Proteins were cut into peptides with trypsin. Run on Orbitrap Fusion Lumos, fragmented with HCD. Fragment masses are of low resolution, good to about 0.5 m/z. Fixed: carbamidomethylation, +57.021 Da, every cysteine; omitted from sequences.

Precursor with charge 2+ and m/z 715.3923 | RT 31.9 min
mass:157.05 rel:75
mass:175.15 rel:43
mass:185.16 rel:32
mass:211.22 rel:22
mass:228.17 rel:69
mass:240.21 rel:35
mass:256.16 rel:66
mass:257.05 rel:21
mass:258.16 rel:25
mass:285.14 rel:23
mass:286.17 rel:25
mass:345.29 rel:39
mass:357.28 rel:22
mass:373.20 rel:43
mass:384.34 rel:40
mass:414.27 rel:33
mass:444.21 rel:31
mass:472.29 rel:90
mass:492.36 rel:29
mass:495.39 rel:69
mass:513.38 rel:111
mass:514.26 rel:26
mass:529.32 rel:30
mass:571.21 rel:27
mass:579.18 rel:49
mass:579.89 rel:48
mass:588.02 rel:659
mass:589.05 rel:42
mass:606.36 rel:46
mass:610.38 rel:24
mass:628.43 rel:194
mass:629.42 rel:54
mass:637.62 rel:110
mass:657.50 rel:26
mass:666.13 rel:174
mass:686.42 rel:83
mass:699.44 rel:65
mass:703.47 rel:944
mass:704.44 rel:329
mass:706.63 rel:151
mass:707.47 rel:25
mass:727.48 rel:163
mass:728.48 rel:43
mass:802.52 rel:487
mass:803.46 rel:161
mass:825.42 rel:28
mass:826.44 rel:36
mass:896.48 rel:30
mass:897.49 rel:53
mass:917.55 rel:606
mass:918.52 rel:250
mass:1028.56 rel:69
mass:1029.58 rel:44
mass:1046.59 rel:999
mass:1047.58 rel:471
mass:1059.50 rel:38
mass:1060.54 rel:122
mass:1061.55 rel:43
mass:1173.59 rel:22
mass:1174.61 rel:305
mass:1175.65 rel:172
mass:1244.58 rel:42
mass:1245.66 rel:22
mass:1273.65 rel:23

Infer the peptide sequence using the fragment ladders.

The uncharged mass of the precursor at m/z 715.3923 (2+) is 1428.770 Da.

y-ion series, C-terminus onward, starting at 19.018 (water plus a proton):
y1 175.15: +156.13 = R
y3 345.29: +170.14 = a gap consistent with A + V, or G + L/I
y4 492.36: +147.07 = F
y5 606.36: +114.00 = N
y6 703.47: +97.11 = P
y7 802.52: +99.05 = V
y8 917.55: +115.03 = D
y9 1046.59: +129.04 = E
y10 1174.61: +128.02 = K/Q
Spacing between the final y ion and MH+: 255.17 = a gap consistent with R + V

b ions in order from the N-terminus, measured from a proton (1.007):
b(n) 256.16: +255.15 = a gap consistent with R + V
b(n) 384.34: +128.18 = K/Q
b(n) 513.38: +129.04 = E
b(n) 628.43: +115.05 = D
b(n) 727.48: +99.05 = V

Putting the steps together: <255.15>(K/Q)EDVPNF<170.14>R. This is not a full sequence.

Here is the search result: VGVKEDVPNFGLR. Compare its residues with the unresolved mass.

255.15 Da is VGV, whose residues add up to 255.158.
170.14 Da is GL, whose residues add up to 170.106.
The peptide's calculated mass is 1428.773 Da.

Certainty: very strong, 99%
Peak identities:
175.15 y1
228.17 a3
256.16 b3
345.29 y3
384.34 b4
492.36 y4
495.39 b5-H2O
513.38 b5
514.26 b5+i
588.02 y10^2
606.36 y5
610.38 b6-H2O
628.43 b6
629.42 b6+i
637.62 y11^2
666.13 y12^2
686.42 y6-NH3
699.44 a7
703.47 y6
704.44 y6+i
706.63 parent-H2O^2
727.48 b7
728.48 b7+i
802.52 y7
803.46 y7+i
917.55 y8
918.52 y8+i
1028.56 y9-H2O
1046.59 y9
1047.58 y9+i
1174.61 y10
1175.65 y10+i